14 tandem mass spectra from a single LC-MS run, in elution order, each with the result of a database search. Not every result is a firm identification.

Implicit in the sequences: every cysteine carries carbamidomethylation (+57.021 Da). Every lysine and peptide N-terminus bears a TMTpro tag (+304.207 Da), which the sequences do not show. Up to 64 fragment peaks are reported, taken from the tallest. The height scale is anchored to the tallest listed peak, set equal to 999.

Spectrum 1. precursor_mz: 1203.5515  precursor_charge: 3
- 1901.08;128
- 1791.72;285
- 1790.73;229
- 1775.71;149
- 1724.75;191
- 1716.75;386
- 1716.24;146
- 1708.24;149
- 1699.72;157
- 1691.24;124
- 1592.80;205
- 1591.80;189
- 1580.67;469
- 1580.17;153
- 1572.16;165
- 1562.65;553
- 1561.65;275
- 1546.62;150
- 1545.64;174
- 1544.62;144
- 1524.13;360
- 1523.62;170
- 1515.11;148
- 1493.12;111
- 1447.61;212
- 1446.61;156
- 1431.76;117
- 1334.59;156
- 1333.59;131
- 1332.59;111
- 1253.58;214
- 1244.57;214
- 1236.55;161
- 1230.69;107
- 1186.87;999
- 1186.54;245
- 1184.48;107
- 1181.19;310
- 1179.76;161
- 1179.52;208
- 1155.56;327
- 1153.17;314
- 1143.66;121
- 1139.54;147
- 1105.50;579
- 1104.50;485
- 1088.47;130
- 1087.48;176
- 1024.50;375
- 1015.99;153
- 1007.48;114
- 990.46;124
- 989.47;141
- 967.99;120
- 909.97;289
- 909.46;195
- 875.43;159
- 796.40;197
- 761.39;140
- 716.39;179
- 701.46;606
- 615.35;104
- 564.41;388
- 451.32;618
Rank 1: NNNNNNDNNNDNDNICSNSNNN(deam)VHIK
Match probability: 0.35
Competing matches: NNNNNNDNNNDNDNICSNSNN(deam)NVHIK (prob. 0.30); NNNNNNDNNNDNDNICSNSN(deam)NNVHIK (prob. 0.25); NNNNNNDNNNDNDNICSN(deam)SNNNVHIK (prob. 0.05)
Species: Plasmodium falciparum
Peak labels under the best match: y1 at 451.32 | y2 at 564.41 | y3 at 701.46 | y7 at 1143.66 | y8 at 1230.69 | y10 at 1431.76 | y10^2 at 716.39 | y11 at 1591.80 | y11^2 at 796.40 | y13^2 at 909.97 | y15^2 at 1024.50 | b4 at 761.39 | b5 at 875.43 | b6 at 989.47 | b7 at 1104.50 | b9 at 1332.59 | b10 at 1446.61 | b11 at 1561.65 | b13 at 1790.73 | y15-17^2 at 1015.99 | y19-17^2 at 1244.57 | b7-17 at 1087.48 | b11-17 at 1544.62 | b7 M+1 at 1105.50 | b9 M+1 at 1333.59 | b9 M+2 at 1334.59 | b10 M+1 at 1447.61 | y11 M+1 at 1592.80

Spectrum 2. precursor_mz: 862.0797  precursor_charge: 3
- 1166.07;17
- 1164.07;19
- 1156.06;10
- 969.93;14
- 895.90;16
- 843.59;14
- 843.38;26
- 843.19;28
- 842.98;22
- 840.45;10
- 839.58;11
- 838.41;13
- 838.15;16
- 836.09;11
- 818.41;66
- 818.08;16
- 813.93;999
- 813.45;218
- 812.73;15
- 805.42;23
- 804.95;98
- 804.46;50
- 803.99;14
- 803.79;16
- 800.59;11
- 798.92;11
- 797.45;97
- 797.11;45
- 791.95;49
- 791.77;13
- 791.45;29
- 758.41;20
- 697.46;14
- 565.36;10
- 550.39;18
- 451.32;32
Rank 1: NNHLNNS(ph)NNNDNHFVK picked at isotope +1
Match probability: 0.10
Competing matches: N(deam)NHLNNS(ph)NNNDNHFVK (prob. 0.10); NNHLNNS(ph)N(deam)NNDNHFVK (prob. 0.10); NN(deam)HLNNS(ph)NNNDNHFVK (prob. 0.05); another sequence or form (prob. 0.65)
Peak labels under the best match: y1 at 451.32 | y2 at 550.39 | y3 at 697.46

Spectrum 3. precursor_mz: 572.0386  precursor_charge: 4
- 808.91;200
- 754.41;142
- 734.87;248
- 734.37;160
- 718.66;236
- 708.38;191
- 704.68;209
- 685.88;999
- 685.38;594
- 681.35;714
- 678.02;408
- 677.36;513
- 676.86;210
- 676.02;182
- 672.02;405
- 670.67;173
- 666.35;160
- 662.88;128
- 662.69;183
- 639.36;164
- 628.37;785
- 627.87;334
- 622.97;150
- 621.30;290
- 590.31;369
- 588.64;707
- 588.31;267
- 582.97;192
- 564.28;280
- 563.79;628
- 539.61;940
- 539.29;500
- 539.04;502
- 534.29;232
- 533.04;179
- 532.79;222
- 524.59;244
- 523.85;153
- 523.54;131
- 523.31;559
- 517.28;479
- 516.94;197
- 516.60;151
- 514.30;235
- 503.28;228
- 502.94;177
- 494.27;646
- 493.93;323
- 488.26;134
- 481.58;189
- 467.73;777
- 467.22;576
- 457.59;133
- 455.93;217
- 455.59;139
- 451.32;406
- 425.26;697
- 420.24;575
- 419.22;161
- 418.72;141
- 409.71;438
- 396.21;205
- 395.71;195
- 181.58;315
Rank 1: DNFHN(deam)KNS(ph)VDLHR
Match probability: 0.85
Competing matches: another sequence or form (prob. 0.15)
Molecular formula: C83[13C]14H152N25[15N]4O32P
Calculated monoisotopic mass: 2284.1247 Da
Bonds covered: 8 of 12
Species: Plasmodium falciparum
Peak labels: y3 at 425.26 | y5 at 639.36 | y9^2 at 734.37 | b1 at 420.24 | b2 at 534.29 | b3 at 681.35 | b4^2 at 409.71 | b5^2 at 467.22 | b7^3 at 493.93 | y6-98 at 708.38 | y8-98^2 at 627.87 | y9-98^2 at 685.38 | y9^2 M+1 at 734.87

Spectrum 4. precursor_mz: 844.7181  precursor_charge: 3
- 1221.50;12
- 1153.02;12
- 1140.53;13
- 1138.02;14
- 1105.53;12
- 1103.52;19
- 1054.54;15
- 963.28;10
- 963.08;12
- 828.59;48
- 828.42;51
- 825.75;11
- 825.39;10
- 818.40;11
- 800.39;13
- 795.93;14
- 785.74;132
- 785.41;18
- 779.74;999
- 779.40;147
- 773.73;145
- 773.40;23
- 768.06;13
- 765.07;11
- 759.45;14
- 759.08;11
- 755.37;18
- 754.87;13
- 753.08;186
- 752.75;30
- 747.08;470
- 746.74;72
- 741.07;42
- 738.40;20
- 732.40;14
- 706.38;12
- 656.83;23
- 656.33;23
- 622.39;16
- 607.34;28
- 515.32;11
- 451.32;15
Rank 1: YEKS(ph)DNT(ph)S(ph)HGNK
Match probability: 0.80
Competing matches: another sequence or form (prob. 0.20)
Peak labels: y1 at 451.32 | y3 at 622.39 | y4 at 759.45 | y7 at 1221.50 | b3^2 at 515.32 | b5^2 at 656.33 | b5-98^2 at 607.34 | b7-98^2 at 754.87 | b5^2 M+1 at 656.83 | b7-98^2 M+1 at 755.37

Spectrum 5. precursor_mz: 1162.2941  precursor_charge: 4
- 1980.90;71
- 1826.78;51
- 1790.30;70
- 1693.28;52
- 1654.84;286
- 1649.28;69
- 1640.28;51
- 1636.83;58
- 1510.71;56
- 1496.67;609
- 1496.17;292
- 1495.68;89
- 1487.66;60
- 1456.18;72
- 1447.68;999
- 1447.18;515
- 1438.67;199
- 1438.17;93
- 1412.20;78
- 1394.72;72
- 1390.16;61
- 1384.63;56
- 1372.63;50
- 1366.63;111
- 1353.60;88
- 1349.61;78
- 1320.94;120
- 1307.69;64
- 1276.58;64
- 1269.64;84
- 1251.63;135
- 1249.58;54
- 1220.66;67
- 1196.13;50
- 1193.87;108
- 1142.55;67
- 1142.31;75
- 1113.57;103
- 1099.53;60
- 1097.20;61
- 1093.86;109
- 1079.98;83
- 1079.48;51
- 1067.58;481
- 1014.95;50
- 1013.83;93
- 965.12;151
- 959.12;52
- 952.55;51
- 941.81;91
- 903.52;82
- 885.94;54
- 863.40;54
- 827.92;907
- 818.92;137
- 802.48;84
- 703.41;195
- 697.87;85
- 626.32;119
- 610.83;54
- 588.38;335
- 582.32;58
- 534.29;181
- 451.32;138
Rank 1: RTNIYDS(ph)DEESESSEETSKDPYSSGPYTVDHK picked at isotope +1
Match probability: 0.70
Competing matches: RTNIYDSDEES(ph)ESSEETSKDPYSSGPYTVDHK picked at isotope +1 (prob. 0.20)
Species: Plasmodium falciparum
Peak labels under the best match: y1 at 451.32 | y2 at 588.38 | y3 at 703.41 | y4 at 802.48 | y5 at 903.52 | y7^2 at 582.32 | y8 at 1220.66 | y8^2 at 610.83 | y9 at 1307.69 | y10 at 1394.72 | y10^2 at 697.87 | y12 at 1654.84 | y12^2 at 827.92 | y24^3 at 1099.53 | b5 at 952.55 | b6 at 1067.58 | b6^2 at 534.29 | b8 at 1349.61 | b20^2 at 1496.17 | b26^2 at 1790.30 | b26^3 at 1193.87 | y12-18 at 1636.83 | y12-18^2 at 818.92 | y24-17^2 at 1640.28 | b8-98 at 1251.63 | b8-98^2 at 626.32 | b12-98^2 at 863.40 | b15-98^2 at 1014.95 | b16-98^2 at 1079.48 | b20-98^2 at 1447.18 | b20-17^2 at 1487.66 | b16-98^2 M+1 at 1079.98 | b20-98^2 M+1 at 1447.68 | b20^2 M+1 at 1496.67

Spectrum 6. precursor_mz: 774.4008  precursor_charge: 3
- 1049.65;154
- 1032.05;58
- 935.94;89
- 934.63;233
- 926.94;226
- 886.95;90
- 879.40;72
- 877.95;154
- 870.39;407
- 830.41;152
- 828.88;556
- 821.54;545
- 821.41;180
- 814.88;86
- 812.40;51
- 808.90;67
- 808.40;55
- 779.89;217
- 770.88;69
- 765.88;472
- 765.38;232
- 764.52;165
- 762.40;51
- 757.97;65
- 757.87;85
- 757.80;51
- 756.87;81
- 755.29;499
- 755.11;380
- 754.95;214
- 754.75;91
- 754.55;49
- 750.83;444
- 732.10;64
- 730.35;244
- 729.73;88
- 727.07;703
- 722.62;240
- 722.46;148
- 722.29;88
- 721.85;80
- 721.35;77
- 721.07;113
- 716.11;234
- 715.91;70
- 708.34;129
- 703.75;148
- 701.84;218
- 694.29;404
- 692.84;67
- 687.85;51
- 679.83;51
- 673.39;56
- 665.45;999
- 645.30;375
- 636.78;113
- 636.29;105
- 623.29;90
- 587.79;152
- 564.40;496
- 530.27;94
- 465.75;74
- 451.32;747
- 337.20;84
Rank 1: PRDSTS(ph)EDDIGVTIK
Match probability: 0.60
Competing matches: PRDS(ph)TSEDDIGVTIK (prob. 0.20); PRDST(ph)SEDDIGVTIK (prob. 0.20)
Species: Plasmodium falciparum
Peak labels under the best match: y1 at 451.32 | y2 at 564.40 | y3 at 665.45 | y4 at 764.52 | y5 at 821.54 | y6 at 934.63 | y7 at 1049.65 | b3 at 673.39 | b3^2 at 337.20 | b8^2 at 636.78 | b9^2 at 694.29 | b10^2 at 750.83 | b12^2 at 828.88 | b13^2 at 879.40 | b14^2 at 935.94 | b6-98^2 at 465.75 | b7-98^2 at 530.27 | b8-98^2 at 587.79 | b9-98^2 at 645.30 | b10-98^2 at 701.84 | b11-98^2 at 730.35 | b12-98^2 at 779.89 | b13-98^2 at 830.41 | b13-18^2 at 870.39 | b14-98^2 at 886.95 | b14-18^2 at 926.94

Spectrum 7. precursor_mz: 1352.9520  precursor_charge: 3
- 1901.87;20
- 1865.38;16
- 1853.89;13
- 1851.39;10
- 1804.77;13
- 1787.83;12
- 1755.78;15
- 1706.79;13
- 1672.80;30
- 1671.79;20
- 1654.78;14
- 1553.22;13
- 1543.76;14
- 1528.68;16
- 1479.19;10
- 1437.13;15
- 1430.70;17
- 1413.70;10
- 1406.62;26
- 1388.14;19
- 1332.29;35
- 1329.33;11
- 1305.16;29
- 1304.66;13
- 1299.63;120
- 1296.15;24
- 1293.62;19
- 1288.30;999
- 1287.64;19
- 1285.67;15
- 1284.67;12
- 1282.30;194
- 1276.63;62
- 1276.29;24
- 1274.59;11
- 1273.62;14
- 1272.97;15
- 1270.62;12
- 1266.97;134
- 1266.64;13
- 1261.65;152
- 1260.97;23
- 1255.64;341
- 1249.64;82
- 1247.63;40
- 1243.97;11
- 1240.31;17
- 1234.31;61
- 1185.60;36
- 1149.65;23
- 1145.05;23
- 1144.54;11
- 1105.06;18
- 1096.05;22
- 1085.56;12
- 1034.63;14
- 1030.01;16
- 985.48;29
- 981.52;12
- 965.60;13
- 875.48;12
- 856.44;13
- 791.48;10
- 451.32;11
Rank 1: NKNS(ph)DKS(ph)ET(ph)NDEEEVTVEM(ox)EEK
Match probability: 0.90
Molecular formula: C134[13C]28H269N32[15N]8O70P3S
Calculated monoisotopic mass: 4055.8355 Da
Bonds covered: 9 of 21
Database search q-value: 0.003
Species: Plasmodium falciparum
Peak labels: y1 at 451.32 | y4 at 856.44 | y5 at 985.48 | y7 at 1185.60 | y8 at 1284.67 | y9 at 1413.70 | y11 at 1671.79 | b3 at 965.60 | b5 at 1247.63 | y11-17 at 1654.78 | b4-98 at 1034.63 | b5-98 at 1149.65 | b6-98^2 at 791.48 | b9-98^2 at 1030.01 | b11-98^2 at 1144.54 | b11-98^2 M+1 at 1145.05 | y8 M+1 at 1285.67 | y11 M+1 at 1672.80

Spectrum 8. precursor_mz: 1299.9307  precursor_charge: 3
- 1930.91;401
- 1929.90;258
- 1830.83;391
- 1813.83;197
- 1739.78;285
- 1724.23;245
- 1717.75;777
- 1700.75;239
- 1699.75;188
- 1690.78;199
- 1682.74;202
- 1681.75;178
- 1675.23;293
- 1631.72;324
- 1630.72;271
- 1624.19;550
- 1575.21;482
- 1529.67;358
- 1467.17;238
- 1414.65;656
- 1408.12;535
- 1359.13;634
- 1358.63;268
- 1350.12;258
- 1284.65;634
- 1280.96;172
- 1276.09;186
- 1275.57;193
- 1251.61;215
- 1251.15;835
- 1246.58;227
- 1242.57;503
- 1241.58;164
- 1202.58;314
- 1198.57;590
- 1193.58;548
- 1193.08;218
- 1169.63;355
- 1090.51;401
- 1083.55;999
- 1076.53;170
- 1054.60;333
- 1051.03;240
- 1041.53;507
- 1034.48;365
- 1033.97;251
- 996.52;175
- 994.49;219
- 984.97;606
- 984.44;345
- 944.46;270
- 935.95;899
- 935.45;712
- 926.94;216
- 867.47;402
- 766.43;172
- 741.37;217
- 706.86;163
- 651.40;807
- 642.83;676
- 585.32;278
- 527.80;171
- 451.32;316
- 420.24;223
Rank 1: DKSDDDQS(ph)TTADVLSTDTDDSETDAEK picked at isotope +1
Match probability: 0.85
Competing matches: DKSDDDQSTT(ph)ADVLSTDTDDSETDAEK picked at isotope +1 (prob. 0.05); DKSDDDQST(ph)TADVLSTDTDDSETDAEK picked at isotope +1 (prob. 0.05)
Molecular formula: C136[13C]21H254N33[15N]6O72P
Calculated monoisotopic mass: 3895.7677 Da
Bonds covered: 18 of 26
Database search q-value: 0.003
Species: Plasmodium falciparum
Peak labels under the best match: y1 at 451.32 | y3 at 651.40 | y4 at 766.43 | y5 at 867.47 | y6 at 996.52 | y7 at 1083.55 | y8 at 1198.57 | y10 at 1414.65 | y11 at 1529.67 | y12 at 1630.72 | y13 at 1717.75 | y14 at 1830.83 | y15 at 1929.90 | b1 at 420.24 | b4 at 1054.60 | b4^2 at 527.80 | b5 at 1169.63 | b5^2 at 585.32 | b6 at 1284.65 | b6^2 at 642.83 | b7^2 at 706.86 | b12^2 at 984.44 | b13^2 at 1033.97 | b14^2 at 1090.51 | b19^2 at 1350.12 | y13-18 at 1699.75 | b8-98^2 at 741.37 | b12-98^2 at 935.45 | b14-98^2 at 1041.53 | b17-98^2 at 1193.08 | b20-98^2 at 1358.63 | b12-98^2 M+1 at 935.95 | b13^2 M+1 at 1034.48 | b17-98^2 M+1 at 1193.58 | b20-98^2 M+1 at 1359.13 | y12 M+1 at 1631.72 | y13-18 M+1 at 1700.75 | y15 M+1 at 1930.91

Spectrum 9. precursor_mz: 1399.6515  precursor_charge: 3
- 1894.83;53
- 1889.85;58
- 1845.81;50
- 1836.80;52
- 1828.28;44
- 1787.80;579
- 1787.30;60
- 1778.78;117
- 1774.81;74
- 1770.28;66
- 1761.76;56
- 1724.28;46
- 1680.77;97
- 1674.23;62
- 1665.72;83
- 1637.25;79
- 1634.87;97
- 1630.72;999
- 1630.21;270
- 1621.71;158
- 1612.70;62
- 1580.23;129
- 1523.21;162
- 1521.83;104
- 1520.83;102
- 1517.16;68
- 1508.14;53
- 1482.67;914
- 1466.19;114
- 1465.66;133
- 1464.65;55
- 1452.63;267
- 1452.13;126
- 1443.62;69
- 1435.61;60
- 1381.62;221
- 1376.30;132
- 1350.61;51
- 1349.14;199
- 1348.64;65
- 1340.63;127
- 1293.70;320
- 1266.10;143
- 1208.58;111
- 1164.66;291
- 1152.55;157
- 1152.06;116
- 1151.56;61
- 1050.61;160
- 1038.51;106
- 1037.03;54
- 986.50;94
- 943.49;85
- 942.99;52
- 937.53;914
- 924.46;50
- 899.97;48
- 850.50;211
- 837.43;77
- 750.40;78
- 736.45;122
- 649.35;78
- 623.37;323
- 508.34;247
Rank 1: NTETSSNNNDTPSNNNDTSSYNNIENISNIDGK picked at isotope +1
Match probability: 0.75
Competing matches: another sequence or form (prob. 0.25)
Peak labels: y2 at 508.34 | y3 at 623.37 | y4 at 736.45 | y5 at 850.50 | y6 at 937.53 | y7 at 1050.61 | y8 at 1164.66 | y9 at 1293.70 | y11 at 1520.83 | y12 at 1634.87 | y14^2 at 942.99 | y15^2 at 986.50 | y16^2 at 1037.03 | y18^2 at 1151.56 | y19^2 at 1208.58 | b3 at 649.35 | b4 at 750.40 | b5 at 837.43 | b6 at 924.46 | b7 at 1038.51 | b8 at 1152.55 | b10 at 1381.62 | b11 at 1482.67 | b15 at 1894.83 | y22-18^2 at 1348.64 | y22-17^2 at 1349.14 | b11-18 at 1464.65 | y14^2 M+1 at 943.49 | y18^2 M+1 at 1152.06 | b11-18 M+1 at 1465.66 | y11 M+1 at 1521.83

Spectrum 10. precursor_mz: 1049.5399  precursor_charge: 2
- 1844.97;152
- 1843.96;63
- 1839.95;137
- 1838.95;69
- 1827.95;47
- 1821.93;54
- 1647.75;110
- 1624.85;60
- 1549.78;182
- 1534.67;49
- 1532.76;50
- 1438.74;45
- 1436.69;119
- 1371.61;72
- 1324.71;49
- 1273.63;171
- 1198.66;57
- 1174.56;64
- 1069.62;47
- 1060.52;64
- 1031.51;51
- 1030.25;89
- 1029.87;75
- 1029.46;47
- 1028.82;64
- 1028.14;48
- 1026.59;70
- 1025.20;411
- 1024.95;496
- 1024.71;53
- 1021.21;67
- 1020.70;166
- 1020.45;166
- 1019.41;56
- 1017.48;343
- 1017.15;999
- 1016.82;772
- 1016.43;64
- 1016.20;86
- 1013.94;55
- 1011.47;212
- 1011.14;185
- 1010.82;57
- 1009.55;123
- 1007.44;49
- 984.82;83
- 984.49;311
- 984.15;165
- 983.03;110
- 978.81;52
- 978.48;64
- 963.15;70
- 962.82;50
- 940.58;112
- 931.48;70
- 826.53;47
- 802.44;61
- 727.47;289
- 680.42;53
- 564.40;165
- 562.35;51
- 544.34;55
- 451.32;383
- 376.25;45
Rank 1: ASVNGS(ph)EENVYLK
Match probability: 0.98
Molecular formula: C76[13C]14H147N18[15N]4O32P
Calculated monoisotopic mass: 2097.0640 Da
Bonds covered: 9 of 12
Species: Plasmodium falciparum
Cleavage: one end was not made by the enzyme
Peak labels: y1 at 451.32 | y2 at 564.40 | y3 at 727.47 | y4 at 826.53 | y5 at 940.58 | y6 at 1069.62 | y7 at 1198.66 | b1 at 376.25 | b3 at 562.35 | b7 at 1029.46 | b10 at 1371.61 | b11 at 1534.67 | b12 at 1647.75 | y9-98 at 1324.71 | y10-98 at 1438.74 | y12-98 at 1624.85 | b3-18 at 544.34 | b6-98 at 802.44 | b7-98 at 931.48 | b8-98 at 1060.52 | b9-98 at 1174.56 | b10-98 at 1273.63 | b11-98 at 1436.69 | b12-98 at 1549.78

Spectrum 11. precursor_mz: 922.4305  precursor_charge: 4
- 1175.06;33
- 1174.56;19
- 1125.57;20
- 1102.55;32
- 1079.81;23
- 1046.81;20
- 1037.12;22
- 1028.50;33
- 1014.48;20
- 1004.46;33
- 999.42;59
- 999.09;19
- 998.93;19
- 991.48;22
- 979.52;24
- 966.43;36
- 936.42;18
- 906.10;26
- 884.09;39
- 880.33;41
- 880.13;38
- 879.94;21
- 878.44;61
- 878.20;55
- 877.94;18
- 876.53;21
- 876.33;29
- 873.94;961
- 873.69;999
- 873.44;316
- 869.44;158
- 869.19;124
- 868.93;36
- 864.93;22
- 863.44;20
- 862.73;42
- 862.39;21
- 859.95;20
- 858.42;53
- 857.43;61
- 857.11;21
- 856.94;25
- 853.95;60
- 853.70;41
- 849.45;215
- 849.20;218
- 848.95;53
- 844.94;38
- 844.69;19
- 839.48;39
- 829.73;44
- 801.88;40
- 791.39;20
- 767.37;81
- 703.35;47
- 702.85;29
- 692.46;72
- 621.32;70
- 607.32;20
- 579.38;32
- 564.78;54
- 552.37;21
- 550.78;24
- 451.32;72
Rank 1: QYHEEHIYES(ph)LGS(ph)KDS(ph)QDLQK
Match probability: 0.90
Molecular formula: C133[13C]21H242N33[15N]6O58P3
Calculated monoisotopic mass: 3685.6925 Da
Bonds covered: 9 of 20
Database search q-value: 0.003
Species: Plasmodium falciparum
Peak labels: y1 at 451.32 | y2 at 579.38 | y3 at 692.46 | y6 at 1102.55 | b5 at 991.48 | b6^2 at 564.78 | b7^2 at 621.32 | b8^2 at 702.85 | b9^2 at 767.37 | b15^3 at 862.39 | b18^3 at 999.09 | y9-98^2 at 859.95 | y12-98^2 at 1028.50 | y14-98^2 at 1174.56 | b10-98^2 at 801.88 | b11-98^2 at 858.42 | b8^2 M+1 at 703.35 | b15^3 M+1 at 862.73 | b18^3 M+1 at 999.42 | y14-98^2 M+1 at 1175.06

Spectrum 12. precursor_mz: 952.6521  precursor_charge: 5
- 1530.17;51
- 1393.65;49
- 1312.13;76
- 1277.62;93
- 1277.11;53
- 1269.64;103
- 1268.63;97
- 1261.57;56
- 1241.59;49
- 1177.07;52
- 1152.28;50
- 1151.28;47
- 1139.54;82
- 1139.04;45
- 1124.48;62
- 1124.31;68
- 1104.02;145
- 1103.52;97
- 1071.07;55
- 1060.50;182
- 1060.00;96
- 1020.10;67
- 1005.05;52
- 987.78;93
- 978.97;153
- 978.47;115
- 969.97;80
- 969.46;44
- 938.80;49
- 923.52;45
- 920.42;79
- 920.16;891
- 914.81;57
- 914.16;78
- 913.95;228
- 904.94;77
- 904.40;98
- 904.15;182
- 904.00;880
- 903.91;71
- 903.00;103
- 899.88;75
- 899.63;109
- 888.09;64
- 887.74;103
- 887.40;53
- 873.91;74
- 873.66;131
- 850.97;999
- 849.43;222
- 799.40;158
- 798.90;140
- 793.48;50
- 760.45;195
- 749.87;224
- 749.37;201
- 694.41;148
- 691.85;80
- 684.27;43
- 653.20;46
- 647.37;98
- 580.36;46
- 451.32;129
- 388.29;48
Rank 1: QDVLYETDKPQT(ph)MDEASYEETVDEDAHHVNEK picked at isotope +1
Match probability: 0.95
Molecular formula: C182[13C]21H313N44[15N]6O76PS
Calculated monoisotopic mass: 4757.2149 Da
Bonds covered: 19 of 31
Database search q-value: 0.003
Species: Plasmodium falciparum
Peak labels: y1 at 451.32 | y2 at 580.36 | y3 at 694.41 | y4 at 793.48 | y9^2 at 691.85 | y10^2 at 749.37 | y11^2 at 798.90 | y12^2 at 849.43 | y13^2 at 913.95 | y14^2 at 978.47 | y15^2 at 1060.00 | y16^2 at 1103.52 | y17^2 at 1139.04 | y23^3 at 1020.10 | b3 at 647.37 | b4 at 760.45 | b5 at 923.52 | b8 at 1268.63 | b9^2 at 850.97 | b14^2 at 1177.07 | b15^2 at 1241.59 | b16^2 at 1277.11 | y13-18^2 at 904.94 | y14-18^2 at 969.46 | y14-17^2 at 969.97 | b12-98^2 at 1005.05 | int. PQT(ph)MD at 653.20 | y10^2 M+1 at 749.87 | y11^2 M+1 at 799.40 | y14^2 M+1 at 978.97 | y15^2 M+1 at 1060.50 | y16^2 M+1 at 1104.02 | y17^2 M+1 at 1139.54 | b8 M+1 at 1269.64 | b16^2 M+1 at 1277.62

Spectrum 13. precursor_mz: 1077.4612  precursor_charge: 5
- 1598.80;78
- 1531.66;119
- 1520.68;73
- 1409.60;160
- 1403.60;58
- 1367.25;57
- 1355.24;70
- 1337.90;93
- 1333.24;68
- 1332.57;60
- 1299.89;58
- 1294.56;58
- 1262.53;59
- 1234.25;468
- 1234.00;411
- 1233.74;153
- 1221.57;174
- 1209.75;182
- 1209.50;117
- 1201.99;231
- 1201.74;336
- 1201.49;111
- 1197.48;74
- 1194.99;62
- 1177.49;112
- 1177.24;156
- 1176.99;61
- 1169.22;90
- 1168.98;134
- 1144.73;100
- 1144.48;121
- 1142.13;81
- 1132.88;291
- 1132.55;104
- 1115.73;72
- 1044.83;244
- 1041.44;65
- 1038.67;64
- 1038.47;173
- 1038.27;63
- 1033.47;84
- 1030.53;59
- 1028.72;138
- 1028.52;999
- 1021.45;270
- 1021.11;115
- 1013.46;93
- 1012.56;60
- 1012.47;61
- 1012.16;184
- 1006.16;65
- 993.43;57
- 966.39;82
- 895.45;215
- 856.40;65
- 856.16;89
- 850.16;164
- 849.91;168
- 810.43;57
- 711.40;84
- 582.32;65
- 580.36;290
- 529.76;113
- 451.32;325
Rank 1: NYPSEYYPNM(ox)DNT(ph)PDRHDAYDGYRGDLYLNSQYS(ph)DMEK picked at isotope +2
Match probability: 0.20
Competing matches: NYPSEYYPNM(ox)DNTPDRHDAYDGYRGDLYLNS(ph)QYS(ph)DMEK picked at isotope +2 (prob. 0.10); NYPSEYYPNM(ox)DNTPDRHDAY(ph)DGYRGDLYLNSQYS(ph)DMEK picked at isotope +2 (prob. 0.05); another sequence or form (prob. 0.65)
Peak labels under the best match: y1 at 451.32 | y2 at 580.36 | y3 at 711.40 | y5 at 993.43 | b2 at 582.32 | b5 at 895.45 | b7 at 1221.57 | y6-98^2 at 529.76

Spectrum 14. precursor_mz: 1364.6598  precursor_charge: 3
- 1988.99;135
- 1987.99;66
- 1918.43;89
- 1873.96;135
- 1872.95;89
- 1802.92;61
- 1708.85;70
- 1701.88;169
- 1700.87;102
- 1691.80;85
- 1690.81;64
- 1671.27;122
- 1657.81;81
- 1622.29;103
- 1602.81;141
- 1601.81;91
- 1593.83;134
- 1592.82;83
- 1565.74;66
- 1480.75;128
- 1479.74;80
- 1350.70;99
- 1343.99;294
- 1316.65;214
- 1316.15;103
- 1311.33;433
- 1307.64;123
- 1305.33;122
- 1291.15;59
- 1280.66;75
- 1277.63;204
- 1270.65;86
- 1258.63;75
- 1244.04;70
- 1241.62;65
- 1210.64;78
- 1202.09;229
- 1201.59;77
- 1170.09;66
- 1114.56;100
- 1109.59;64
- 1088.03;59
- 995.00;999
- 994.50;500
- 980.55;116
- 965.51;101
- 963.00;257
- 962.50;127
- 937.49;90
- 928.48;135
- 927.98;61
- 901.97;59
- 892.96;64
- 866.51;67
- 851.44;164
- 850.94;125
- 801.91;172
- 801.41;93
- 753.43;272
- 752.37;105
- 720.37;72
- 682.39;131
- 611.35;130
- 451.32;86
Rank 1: SRNAM(ox)AYYGPAVVTAN(deam)GELDIEAS(ph)TENIAACK
Match probability: 0.90
Molecular formula: C159[13C]14H278N41[15N]4O62PS2
Calculated monoisotopic mass: 4090.9514 Da
Bonds covered: 15 of 31
Species: Plasmodium falciparum
Peak labels: y1 at 451.32 | y2 at 611.35 | y3 at 682.39 | y4 at 753.43 | y5 at 866.51 | y6 at 980.55 | y7 at 1109.59 | y8 at 1210.64 | y12 at 1690.81 | b7 at 1114.56 | b8 at 1277.63 | b12 at 1601.81 | b12^2 at 801.41 | b13 at 1700.87 | b13^2 at 850.94 | b15 at 1872.95 | b16 at 1987.99 | b16^2 at 994.50 | b20^2 at 1201.59 | y10-98 at 1350.70 | y11-98 at 1479.74 | y12-98 at 1592.82 | y28-18^2 at 1671.27 | b9-64 at 1270.65 | b9-18 at 1316.65 | b15-18^2 at 927.98 | b15-17^2 at 928.48 | b12^2 M+1 at 801.91 | b13^2 M+1 at 851.44 | b16^2 M+1 at 995.00 | y11-98 M+1 at 1480.75 | y12-98 M+1 at 1593.83 | b12 M+1 at 1602.81 | y12 M+1 at 1691.80 | b13 M+1 at 1701.88 | b15 M+1 at 1873.96 | b16 M+1 at 1988.99

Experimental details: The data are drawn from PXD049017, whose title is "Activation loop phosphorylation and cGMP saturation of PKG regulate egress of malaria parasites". The sample was taken from Plasmodium falciparum 3D7. Sample details: strain: 3D7; material: schizonts; treatment: compound 2 for 2 h then washout for 15 min; extract: phosphopeptides (SMOAC TiO2 and Fe-NTA), high pH reversed-phase fraction; tmt mix: PKG-GFP control, pkg T695A and pkg T695E lines (rapamycin treated), 3 biological x 2 technical replicates; fraction: 4. Peptides were produced with trypsin as the protease. Fragmentation by CID; spectra measured on Orbitrap Eclipse.